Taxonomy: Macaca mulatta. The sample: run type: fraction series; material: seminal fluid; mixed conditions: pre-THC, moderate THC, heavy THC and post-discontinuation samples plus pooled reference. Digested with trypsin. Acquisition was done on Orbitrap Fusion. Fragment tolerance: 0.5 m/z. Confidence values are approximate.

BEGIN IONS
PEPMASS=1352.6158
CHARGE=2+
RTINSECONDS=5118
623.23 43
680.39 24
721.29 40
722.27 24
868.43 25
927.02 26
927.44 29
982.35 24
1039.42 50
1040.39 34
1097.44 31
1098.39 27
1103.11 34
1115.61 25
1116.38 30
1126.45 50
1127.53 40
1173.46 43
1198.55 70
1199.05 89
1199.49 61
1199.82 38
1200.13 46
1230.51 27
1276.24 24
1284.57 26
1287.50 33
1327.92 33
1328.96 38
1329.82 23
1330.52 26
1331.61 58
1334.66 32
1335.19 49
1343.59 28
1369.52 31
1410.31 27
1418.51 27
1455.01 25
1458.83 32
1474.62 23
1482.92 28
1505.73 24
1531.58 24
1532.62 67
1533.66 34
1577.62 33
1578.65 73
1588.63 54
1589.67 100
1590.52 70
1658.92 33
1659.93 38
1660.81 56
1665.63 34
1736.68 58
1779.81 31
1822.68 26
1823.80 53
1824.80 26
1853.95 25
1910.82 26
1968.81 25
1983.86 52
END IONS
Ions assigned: nothing assigned
Potential peptides: none found